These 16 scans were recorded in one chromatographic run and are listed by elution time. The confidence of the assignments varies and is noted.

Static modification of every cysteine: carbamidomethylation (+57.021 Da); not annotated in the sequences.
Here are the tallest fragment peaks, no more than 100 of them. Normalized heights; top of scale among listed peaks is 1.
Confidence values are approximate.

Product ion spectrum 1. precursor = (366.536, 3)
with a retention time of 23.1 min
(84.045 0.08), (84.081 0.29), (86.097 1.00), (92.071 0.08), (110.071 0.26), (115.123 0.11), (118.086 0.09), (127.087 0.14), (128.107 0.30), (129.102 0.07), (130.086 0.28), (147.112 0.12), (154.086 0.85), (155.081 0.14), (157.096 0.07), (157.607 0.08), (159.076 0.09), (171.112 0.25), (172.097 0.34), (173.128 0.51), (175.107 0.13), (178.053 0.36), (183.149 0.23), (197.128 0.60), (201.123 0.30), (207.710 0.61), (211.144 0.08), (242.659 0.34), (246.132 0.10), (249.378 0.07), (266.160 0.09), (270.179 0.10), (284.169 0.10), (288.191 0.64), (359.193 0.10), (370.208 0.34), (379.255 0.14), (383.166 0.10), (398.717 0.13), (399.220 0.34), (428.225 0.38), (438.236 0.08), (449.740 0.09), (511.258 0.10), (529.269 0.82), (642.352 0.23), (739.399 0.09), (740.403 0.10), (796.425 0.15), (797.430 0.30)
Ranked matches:
1) VTTGPITGSHK (very strong, 99%)
Modified residues: none
From protein: Phosphomethylpyrimidine synthase (thiC, A0A9R0P6K7)
Marked peaks: y1 +K (147.112), y2 +H (284.169), y4 +GS (428.225), y5 +T (529.269), y6 +I (642.352), y7 +P (739.399), y7²⁺ (370.208), y8 +G (796.425), y8²⁺ (398.717), b2 +VT (201.123), b4 +TG (359.193), y1-H2O (129.102), y1-NH3 (130.086), y2-H2O (266.160), y5-H2O (511.258), b5-H2O (438.236), a2 (173.128), internal GP-CO (127.087), internal GP (155.081), internal TG (159.076), internal PI-CO (183.149), internal PI (211.144), internal TGSH (383.166), Imm-K-NH3 (84.081), Imm-L/I (86.097), Imm-H (110.071)

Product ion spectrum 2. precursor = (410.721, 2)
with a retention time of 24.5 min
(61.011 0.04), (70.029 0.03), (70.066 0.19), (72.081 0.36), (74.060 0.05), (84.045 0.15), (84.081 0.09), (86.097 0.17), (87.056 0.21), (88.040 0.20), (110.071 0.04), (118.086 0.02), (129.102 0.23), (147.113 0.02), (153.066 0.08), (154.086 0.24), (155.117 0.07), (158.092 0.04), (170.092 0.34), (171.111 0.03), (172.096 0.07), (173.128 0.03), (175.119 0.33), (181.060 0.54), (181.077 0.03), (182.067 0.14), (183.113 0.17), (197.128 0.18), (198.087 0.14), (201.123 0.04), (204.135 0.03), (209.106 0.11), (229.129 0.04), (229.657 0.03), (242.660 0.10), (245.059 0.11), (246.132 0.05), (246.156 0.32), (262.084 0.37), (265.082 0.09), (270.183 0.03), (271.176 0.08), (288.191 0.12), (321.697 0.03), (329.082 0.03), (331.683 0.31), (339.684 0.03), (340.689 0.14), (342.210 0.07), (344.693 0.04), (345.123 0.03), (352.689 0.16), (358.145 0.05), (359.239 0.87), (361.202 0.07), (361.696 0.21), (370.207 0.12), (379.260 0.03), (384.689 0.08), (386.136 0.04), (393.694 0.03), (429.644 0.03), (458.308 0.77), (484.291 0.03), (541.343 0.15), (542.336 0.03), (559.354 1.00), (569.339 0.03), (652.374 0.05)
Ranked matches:
1) NM[+15.9949]TVLAR (very strong, 99%)
Modified residues: oxidation on M2
From protein: ATP-dependent Clp protease ATP-binding subunit ClpC (RAM_44790, A0A9R0P745)
Marked peaks: y1 +R (175.119), y2 +A (246.156), y3 +L (359.239), y4 +V (458.308), y4²⁺ (229.657), y5 +T (559.354), b2 +NM[+15.9949] (262.084), y1-NH3 (158.092), y2-NH3 (229.129), y3-NH3 (342.210), y5-H2O (541.343), y5-H2O²⁺ (271.176), y6-H2O²⁺ (344.693), b2-CH4SO (198.087), b2-NH3 (245.059), b3-H2O (345.123), a1 (87.056), internal TV-CO (173.128), internal TV-H2O (183.113), internal TV (201.123), Imm-V (72.081), Imm-T (74.060), Imm-L/I (86.097)

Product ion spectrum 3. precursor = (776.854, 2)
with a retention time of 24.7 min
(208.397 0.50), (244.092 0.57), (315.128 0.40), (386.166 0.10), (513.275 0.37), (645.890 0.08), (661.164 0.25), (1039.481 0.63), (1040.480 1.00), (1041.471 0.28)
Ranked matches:
1) DQAAQPNDAEPGSPR (strong, 90%)
Modified residues: none
From protein: Permease (RAM_47740, A0A9R0UJL5)
Marked peaks: y5 (513.275), y10 (1039.481), b2 +DQ (244.092), b3 +A (315.128), b4 +A (386.166)

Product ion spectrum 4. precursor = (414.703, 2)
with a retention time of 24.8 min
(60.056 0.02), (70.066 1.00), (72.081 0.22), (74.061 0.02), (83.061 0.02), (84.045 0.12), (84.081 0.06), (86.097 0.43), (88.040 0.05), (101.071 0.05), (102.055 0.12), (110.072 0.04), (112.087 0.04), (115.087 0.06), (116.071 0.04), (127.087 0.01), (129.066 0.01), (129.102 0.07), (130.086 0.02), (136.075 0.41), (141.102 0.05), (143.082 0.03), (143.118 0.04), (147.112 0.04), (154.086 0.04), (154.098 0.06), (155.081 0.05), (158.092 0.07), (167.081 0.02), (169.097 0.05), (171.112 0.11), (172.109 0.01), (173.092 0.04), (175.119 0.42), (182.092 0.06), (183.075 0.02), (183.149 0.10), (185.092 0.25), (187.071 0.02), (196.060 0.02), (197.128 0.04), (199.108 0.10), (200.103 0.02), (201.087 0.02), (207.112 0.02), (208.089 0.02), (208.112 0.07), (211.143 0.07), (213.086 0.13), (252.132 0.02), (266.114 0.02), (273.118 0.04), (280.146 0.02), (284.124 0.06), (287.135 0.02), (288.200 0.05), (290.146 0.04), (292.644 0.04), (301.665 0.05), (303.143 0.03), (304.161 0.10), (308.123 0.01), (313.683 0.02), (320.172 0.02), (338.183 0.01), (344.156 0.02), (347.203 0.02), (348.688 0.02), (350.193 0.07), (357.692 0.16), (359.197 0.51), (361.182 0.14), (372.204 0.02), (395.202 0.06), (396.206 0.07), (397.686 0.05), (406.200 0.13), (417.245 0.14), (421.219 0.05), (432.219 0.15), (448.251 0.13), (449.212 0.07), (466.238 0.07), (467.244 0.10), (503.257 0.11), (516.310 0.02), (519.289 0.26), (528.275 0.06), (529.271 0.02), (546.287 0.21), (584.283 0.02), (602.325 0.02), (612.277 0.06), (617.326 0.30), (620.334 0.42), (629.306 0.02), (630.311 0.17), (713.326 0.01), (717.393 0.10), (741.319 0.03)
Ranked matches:
1) QAYAGYR (strong, 90%)
Modified residues: none
From protein: ROK family transcriptional regulator (RAM_35530, A0A9R0UC07)
Marked peaks: y1 +R (175.119), y2 +Y (338.183), y3 +G (395.202), y4 +A (466.238), y5 +Y (629.306), b2 +QA (200.103), y1-NH3 (158.092), y4-NH3 (449.212), y5-NH3 (612.277), b2-H2O (182.092), b2-NH3 (183.075), a1 (101.071), a2 (172.109), Imm-Q-NH3 (84.045), Imm-R-NH3 (112.087), Imm-Y (136.075)
Likely interfering peptide: YREYEAAADR/3 at m/z 415.19, with y2 (290.146), b2 (320.172), y3 (361.182), y4 (432.219), y5 (503.257), b5 (741.319)

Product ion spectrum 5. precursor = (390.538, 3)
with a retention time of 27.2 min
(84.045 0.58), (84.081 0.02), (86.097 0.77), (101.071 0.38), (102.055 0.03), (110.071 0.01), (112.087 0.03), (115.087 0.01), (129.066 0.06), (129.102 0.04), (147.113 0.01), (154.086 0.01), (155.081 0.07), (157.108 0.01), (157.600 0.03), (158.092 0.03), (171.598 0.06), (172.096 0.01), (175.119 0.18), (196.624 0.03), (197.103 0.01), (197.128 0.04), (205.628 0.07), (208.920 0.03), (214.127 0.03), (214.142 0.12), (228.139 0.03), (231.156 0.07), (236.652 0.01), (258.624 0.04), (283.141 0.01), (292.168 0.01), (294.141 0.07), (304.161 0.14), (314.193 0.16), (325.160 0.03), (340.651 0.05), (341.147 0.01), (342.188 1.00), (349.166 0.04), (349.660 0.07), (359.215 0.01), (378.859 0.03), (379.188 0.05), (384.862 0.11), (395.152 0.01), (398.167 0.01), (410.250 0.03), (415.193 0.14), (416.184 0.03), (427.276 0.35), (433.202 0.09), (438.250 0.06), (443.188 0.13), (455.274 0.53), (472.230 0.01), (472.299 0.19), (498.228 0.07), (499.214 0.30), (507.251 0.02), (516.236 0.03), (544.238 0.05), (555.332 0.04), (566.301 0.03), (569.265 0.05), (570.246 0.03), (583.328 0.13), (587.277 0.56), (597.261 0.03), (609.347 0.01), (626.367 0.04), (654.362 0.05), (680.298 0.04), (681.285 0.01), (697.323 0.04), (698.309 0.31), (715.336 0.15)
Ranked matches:
1) RAGVAADEPAGR (weak, 55%)
2) something else (weak, 45%)
Marked peaks: y1 +R (175.119), y7 (715.336), y11²⁺ (507.251), b5 (455.274), b5²⁺ (228.139), y1-H2O (157.108), y1-NH3 (158.092), y7-H2O (697.323), y7-NH3 (698.309), y7-H2O²⁺ (349.166), y7-NH3²⁺ (349.660), b5-NH3 (438.250), a5 (427.276), prec-NH3³⁺ (384.862), Imm-E-H2O (84.045), Imm-E (102.055), Imm-R-NH3 (112.087)

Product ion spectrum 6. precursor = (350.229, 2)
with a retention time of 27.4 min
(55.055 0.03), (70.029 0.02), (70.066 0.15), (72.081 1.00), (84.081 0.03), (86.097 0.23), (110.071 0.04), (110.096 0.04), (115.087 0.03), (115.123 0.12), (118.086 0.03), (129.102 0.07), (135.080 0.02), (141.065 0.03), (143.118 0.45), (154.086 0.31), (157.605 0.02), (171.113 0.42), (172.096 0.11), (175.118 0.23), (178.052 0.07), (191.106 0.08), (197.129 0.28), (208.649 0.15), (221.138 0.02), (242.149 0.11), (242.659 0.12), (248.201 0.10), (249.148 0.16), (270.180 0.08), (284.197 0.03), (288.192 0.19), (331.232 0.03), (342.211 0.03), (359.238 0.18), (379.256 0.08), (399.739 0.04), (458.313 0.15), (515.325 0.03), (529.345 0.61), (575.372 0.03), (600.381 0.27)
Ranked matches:
1) VAAVLAR (strong, 90%)
Modified residues: none
From protein: Adenylosuccinate lyase (RAM_46505, A0A9R0P7W0)
Marked peaks: y1 +R (175.118), y3 +LA (359.238), y5 +AV (529.345), y6 +A (600.381), b2 +VA (171.113), b3 +A (242.149), y3-NH3 (342.211), a2 (143.118), internal AVL (284.197), Imm-V (72.081), Imm-L/I (86.097)

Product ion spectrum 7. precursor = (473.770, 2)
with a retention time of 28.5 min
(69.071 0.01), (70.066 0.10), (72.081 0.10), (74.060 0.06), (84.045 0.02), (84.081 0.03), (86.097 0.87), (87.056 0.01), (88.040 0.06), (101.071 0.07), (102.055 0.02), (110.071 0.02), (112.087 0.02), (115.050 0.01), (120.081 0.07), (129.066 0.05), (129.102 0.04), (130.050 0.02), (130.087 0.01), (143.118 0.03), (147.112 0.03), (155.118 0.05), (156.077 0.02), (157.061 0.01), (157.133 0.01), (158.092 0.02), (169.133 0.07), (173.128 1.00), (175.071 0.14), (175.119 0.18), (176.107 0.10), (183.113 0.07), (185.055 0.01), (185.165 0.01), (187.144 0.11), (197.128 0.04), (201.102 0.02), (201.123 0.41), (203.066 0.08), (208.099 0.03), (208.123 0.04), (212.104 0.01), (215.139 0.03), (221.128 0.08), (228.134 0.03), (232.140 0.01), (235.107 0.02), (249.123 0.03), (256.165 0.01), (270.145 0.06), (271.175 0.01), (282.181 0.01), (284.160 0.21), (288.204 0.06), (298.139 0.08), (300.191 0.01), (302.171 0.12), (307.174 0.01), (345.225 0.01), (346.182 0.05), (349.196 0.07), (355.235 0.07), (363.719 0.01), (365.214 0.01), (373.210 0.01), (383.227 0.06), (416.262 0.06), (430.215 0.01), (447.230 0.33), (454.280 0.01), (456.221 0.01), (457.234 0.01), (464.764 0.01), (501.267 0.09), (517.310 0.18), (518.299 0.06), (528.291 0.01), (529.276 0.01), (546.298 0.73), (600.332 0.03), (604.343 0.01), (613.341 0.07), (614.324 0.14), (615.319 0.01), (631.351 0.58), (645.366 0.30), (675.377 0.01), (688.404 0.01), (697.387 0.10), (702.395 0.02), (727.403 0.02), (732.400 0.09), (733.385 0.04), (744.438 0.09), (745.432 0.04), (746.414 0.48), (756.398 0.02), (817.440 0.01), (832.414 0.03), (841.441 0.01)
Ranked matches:
1) SLTVVTNGR (very strong, 99%)
Modified residues: none
From protein: Coenzyme F420-dependent N5,N10-methenyltetrahydromethanopterin reductase (RAM_30115, A0A9R0P1C6)
Marked peaks: y1 +R (175.119), y2 +G (232.140), y3 +N (346.182), y4 +T (447.230), y5 +V (546.298), y6 +V (645.366), y7 +T (746.414), b2 +SL (201.123), b3 +T (302.171), y1-NH3 (158.092), y5-H2O (528.291), y5-NH3 (529.276), b2-H2O (183.113), b3-H2O (284.160), b4-H2O (383.227), b7-H2O (697.387), a2 (173.128), prec-H2O²⁺ (464.764), internal LT-CO (187.144), internal LT-H2O (197.128), internal LT (215.139), internal TVV-H2O (282.181), internal TVV (300.191), Imm-V (72.081), Imm-T (74.060), Imm-L/I (86.097), Imm-N (87.056), Imm-R-NH3 (112.087)
Likely interfering peptide: DSINTQLR/2 at m/z 473.75, with b2 (203.066), y2 (288.204), y3 (416.262), y4 (517.310), y5 (631.351), y6 (744.438)

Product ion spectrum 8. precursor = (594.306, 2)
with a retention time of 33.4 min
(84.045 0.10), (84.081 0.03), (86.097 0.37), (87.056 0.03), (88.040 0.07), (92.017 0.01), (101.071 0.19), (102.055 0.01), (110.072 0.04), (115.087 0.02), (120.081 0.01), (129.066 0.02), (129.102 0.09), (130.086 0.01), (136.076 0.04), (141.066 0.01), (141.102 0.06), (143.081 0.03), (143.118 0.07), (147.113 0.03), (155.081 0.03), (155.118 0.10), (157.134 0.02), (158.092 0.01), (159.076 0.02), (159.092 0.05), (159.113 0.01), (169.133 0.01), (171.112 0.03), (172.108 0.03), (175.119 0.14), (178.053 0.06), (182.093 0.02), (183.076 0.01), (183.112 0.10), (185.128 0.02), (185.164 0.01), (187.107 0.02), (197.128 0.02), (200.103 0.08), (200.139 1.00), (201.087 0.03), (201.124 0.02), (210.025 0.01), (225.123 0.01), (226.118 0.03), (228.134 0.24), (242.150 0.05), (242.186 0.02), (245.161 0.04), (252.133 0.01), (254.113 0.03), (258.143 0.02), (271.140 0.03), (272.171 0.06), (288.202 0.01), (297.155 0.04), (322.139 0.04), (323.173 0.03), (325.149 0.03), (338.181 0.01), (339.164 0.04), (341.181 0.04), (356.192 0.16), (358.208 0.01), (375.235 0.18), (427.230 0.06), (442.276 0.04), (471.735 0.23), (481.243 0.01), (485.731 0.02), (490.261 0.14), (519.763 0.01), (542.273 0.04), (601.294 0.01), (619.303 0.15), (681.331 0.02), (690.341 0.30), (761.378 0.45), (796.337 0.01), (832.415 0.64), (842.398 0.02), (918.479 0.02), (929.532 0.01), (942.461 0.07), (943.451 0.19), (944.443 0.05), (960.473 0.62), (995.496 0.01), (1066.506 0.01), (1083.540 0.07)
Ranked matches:
1) NIQAAAEDSLR (very strong, 99%)
Modified residues: none
From protein: Aldo/keto reductase (RAM_46730, A0A9R0P7Y6)
Marked peaks: y1 +R (175.119), y2 +L (288.202), y3 +S (375.235), y4 +D (490.261), y5 +E (619.303), y6 +A (690.341), y7 +A (761.378), y8 +A (832.415), y9 +Q (960.473), b2 +NI (228.134), b3 +Q (356.192), b4 +A (427.230), y1-NH3 (158.092), y3-NH3 (358.208), y5-H2O (601.294), y9-H2O (942.461), y9-NH3 (943.451), y9-H2O²⁺ (471.735), b3-H2O (338.181), b3-NH3 (339.164), b5-NH3 (481.243), a1 (87.056), a2 (200.139), internal AA-CO (115.087), internal AA (143.081), internal QA-CO (172.108), internal AE-H2O (183.076), internal SL-H2O (183.112), internal QA (200.103), internal AE (201.087), internal SL (201.124), internal IQ (242.150), internal QAA (271.140), Imm-E-H2O (84.045), Imm-L/I (86.097), Imm-D (88.040), Imm-Q (101.071), Imm-E (102.055)

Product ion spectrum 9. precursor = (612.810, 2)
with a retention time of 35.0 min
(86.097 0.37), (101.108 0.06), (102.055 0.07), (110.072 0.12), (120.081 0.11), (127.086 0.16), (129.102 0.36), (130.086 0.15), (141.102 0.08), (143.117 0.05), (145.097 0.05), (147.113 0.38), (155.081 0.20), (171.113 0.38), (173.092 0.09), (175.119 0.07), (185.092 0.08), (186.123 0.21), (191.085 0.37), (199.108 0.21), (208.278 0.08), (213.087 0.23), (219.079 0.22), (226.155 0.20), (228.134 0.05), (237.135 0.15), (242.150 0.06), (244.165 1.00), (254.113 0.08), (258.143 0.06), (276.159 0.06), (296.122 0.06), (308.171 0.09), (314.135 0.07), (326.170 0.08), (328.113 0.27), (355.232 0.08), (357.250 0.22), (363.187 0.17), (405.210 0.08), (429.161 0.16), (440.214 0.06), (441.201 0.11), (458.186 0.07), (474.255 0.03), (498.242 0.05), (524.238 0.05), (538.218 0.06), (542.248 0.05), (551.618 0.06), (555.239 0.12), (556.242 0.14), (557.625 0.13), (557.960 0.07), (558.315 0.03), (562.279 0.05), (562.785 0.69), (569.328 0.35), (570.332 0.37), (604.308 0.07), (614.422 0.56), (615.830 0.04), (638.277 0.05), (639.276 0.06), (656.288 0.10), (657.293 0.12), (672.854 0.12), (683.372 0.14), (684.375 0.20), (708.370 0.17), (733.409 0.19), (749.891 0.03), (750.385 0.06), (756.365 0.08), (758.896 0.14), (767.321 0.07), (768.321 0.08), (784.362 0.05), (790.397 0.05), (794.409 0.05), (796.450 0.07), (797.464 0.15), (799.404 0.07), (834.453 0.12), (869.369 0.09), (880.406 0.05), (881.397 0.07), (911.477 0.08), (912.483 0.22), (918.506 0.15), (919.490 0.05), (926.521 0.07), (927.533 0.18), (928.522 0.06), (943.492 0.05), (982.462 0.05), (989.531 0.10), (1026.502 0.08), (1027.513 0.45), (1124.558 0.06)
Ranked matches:
1) TPDDLNPDLPK (very strong, 99%)
Modified residues: none
From protein: Prealbumin-like fold domain-containing protein (RAM_41670, A0A9R0P5Q8)
Marked peaks: y1 +K (147.113), y2 +P (244.165), y3 +L (357.250), y5 +PD (569.328), y6 +N (683.372), y7 +L (796.450), y8 +D (911.477), y9 +D (1026.502), y10²⁺ +P (562.279), b2 +TP (199.108), b3 +D (314.135), b4 +D (429.161), b5 +L (542.248), b6 +N (656.288), y1-H2O (129.102), y1-NH3 (130.086), y2-H2O (226.155), y5-H2O²⁺ (276.159), b3-H2O (296.122), b5-H2O (524.238), b6-H2O (638.277), a2 (171.113), internal PDL (326.170), internal PDD (328.113), internal DLNP (440.214), internal DDLN (458.186), internal PDDLN (555.239), Imm-L/I (86.097), Imm-K (101.108)

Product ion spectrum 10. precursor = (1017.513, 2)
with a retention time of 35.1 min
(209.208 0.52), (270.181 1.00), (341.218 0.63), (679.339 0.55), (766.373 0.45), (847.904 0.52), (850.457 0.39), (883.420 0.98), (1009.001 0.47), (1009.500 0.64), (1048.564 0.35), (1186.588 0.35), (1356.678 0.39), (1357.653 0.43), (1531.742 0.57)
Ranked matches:
1) GVIAYSSGNHAQAVAYAAQR (strong, 90%)
Modified residues: none
From protein: threonine ammonia-lyase (RAM_44045, A0A9R0UDT4)
Marked peaks: y10 (1048.564), y13 +GNH (1356.678), b3 +GVI (270.181), b4 +A (341.218), prec-NH3²⁺ (1009.001), prec-NH3²⁺+i (1009.500)

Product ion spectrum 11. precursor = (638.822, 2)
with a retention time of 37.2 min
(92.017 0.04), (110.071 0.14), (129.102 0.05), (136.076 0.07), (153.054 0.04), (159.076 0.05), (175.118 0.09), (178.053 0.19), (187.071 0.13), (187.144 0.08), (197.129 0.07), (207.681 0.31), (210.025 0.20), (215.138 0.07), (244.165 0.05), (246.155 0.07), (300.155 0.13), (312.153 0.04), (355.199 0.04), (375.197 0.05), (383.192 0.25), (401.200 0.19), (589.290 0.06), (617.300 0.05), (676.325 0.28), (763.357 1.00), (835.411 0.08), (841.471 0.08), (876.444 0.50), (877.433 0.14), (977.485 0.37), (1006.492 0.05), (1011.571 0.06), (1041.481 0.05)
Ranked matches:
1) ADLTLSSVDEAR (very strong, 99%)
Modified residues: none
From protein: HSP90 family heat shock protein (RAM_43550, A0A9R0P6K6)
Marked peaks: y1 +R (175.118), y2 +A (246.155), y3 +E (375.197), y5 +VD (589.290), y6 +S (676.325), y7 +S (763.357), y8 +L (876.444), y9 +T (977.485), b2 +AD (187.071), b3 +L (300.155), b4 +T (401.200), b4-H2O (383.192), a2 (159.076), internal LT-CO (187.144), internal LT-H2O (197.129), internal LT (215.138)

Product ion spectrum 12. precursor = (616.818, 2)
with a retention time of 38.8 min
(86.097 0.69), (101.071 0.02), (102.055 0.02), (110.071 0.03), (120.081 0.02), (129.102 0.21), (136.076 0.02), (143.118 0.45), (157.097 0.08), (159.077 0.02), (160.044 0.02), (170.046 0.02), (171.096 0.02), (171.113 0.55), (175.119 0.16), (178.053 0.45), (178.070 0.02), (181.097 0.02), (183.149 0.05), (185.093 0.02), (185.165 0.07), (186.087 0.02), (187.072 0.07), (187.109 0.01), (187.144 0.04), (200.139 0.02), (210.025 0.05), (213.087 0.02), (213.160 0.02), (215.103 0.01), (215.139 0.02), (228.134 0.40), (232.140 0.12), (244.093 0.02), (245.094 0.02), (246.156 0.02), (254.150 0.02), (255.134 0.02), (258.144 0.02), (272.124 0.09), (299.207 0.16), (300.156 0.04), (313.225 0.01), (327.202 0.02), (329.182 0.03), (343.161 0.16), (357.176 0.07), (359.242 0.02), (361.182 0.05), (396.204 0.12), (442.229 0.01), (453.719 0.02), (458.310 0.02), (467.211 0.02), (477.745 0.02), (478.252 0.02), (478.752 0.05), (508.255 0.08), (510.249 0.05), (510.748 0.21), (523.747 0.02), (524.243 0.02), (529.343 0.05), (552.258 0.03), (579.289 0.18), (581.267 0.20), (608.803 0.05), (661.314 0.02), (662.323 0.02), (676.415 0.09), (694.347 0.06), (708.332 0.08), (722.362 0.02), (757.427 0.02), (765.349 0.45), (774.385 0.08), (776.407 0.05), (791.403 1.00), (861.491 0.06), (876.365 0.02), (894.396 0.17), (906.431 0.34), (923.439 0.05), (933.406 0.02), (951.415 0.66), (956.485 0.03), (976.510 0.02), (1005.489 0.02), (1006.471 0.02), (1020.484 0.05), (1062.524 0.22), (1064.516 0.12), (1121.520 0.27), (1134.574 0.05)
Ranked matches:
1) VAGVDPLGGYER (very strong, 98%)
Modified residues: none
From protein: 3-hydroxybutyryl-CoA dehydrogenase (RAM_45845, A0A9R0UDZ0)
Marked peaks: y1 +R (175.119), y4 +GYE (524.243), y5 +G (581.267), y6 +L (694.347), y7 +P (791.403), y7²⁺ (396.204), y8 +D (906.431), y8²⁺ (453.719), y10 +GV (1062.524), b2 +VA (171.113), b3 +G (228.134), b4 +V (327.202), b5 +D (442.229), a2 (143.118), a3 (200.139), a4 (299.207), internal GV-CO (129.102), internal GV (157.097), internal DP-CO (185.093), internal VD-CO (187.109), internal DP (213.087), internal VD (215.103), internal GVD (272.124), internal AGVD (343.161), Imm-L/I (86.097), Imm-E (102.055), Imm-Y (136.076)
Likely interfering peptide: IGLGEGEAFEGR/2 at m/z 617.80, with y2 (232.140), y3 (361.182), y4 (508.255), y5 (579.289), y6 (708.332), y7 (765.349), y8 (894.396), y9 (951.415), y11 (1121.520)

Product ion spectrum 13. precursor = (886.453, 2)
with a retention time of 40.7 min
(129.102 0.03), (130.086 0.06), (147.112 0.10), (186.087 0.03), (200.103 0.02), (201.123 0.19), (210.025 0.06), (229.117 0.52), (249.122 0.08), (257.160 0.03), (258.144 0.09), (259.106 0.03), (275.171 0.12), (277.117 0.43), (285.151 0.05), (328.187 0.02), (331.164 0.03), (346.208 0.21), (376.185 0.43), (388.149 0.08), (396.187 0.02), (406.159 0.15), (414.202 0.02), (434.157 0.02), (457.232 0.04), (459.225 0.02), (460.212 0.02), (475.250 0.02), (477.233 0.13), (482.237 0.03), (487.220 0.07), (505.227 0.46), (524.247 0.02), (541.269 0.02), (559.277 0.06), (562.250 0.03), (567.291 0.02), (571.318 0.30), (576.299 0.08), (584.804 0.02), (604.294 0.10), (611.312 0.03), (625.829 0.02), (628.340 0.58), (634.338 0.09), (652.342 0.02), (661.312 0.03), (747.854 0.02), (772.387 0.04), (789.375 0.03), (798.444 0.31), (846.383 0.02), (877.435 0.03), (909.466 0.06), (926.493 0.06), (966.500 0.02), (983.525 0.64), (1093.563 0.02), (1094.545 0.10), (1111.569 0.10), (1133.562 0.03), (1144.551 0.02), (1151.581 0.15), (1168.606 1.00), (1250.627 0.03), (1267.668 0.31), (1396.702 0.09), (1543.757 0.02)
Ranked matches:
1) VEFEIGQGQKGPQAQR (weak, 60%)
2) something else (weak, 40%)
Marked peaks: y12 (1267.668), y12²⁺ (634.338), y13 +E (1396.702), y14 +F (1543.757), y14²⁺ (772.387), b2 +VE (229.117), b3 +F (376.185), b4 +E (505.227), y12-NH3 (1250.627), y12-NH3²⁺ (625.829), b4-H2O (487.220), a2 (201.123), prec-H2O²⁺ (877.435)

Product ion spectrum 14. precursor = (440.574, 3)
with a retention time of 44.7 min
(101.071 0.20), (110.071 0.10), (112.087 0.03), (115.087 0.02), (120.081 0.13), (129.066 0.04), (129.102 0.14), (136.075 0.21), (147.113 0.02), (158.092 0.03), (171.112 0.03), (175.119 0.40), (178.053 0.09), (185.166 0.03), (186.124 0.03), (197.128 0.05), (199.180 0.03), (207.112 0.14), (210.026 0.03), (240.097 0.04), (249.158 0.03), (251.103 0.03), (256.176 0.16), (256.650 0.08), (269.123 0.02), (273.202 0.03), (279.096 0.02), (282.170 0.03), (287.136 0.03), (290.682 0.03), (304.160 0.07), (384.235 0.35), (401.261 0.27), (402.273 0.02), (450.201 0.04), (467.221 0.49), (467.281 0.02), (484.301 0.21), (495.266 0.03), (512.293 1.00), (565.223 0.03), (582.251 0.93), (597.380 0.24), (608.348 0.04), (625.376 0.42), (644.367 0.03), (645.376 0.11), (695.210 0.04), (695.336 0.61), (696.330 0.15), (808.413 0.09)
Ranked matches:
1) RVQQLLDYER (very strong, 99%)
Modified residues: none
From protein: Ribose-5-phosphate isomerase B (RAM_34950, A0A9R0UC65)
Marked peaks: y1 +R (175.119), y2 +E (304.160), y3 +Y (467.221), y4 +D (582.251), y5 +L (695.336), y6 +L (808.413), b2 +RV (256.176), b3 +Q (384.235), b4 +Q (512.293), b4²⁺ (256.650), b5 +L (625.376), y1-NH3 (158.092), y2-NH3 (287.136), y3-NH3 (450.201), y4-NH3 (565.223), b2-NH3²⁺ (120.081), b4-NH3 (495.266), b5-NH3 (608.348), a4 (484.301), a5 (597.380), internal DY-CO (251.103), internal DY (279.096), Imm-Q (101.071), Imm-R-NH3 (112.087), Imm-Y (136.075)

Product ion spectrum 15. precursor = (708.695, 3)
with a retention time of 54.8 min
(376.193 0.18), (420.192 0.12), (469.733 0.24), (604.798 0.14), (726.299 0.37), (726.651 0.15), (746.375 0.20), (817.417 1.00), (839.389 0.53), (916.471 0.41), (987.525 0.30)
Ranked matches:
1) NPEADAQLVAQAVAEQLSNR (strong, 90%)
Modified residues: none
From protein: Small ribosomal subunit protein uS3 (rpsC, A0A9R0NRB5)
Marked peaks: y3 +SNR (376.193), y6 +EQL (746.375), y7 +A (817.417), y8 +V (916.471), y9 +A (987.525), b7 (726.299), b8 +L (839.389)

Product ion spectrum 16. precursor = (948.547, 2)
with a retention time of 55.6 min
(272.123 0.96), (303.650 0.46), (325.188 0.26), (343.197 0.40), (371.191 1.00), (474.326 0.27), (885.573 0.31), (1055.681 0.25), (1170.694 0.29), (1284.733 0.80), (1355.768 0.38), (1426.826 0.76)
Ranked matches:
1) VDGVVAANDGLAGAVITILK (strong, 90%)
Modified residues: none
From protein: Sugar ABC transporter periplasmic protein (RAM_13120, A0A9R0U7X1)
Marked peaks: y4 (474.326), y9 (885.573), y11 +GL (1055.681), y12 +D (1170.694), y13 +N (1284.733), y14 +A (1355.768), y15 +A (1426.826), b3 +VDG (272.123), b4 +V (371.191), a4 (343.197)

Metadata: Sampled organism(s): Amycolatopsis mediterranei S699. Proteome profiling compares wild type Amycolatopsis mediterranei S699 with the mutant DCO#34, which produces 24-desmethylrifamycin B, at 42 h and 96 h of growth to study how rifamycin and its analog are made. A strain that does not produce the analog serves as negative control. Sample details: material: cells. The protein sample was treated with trypsin for digestion. The spectra were recorded on Q Exactive.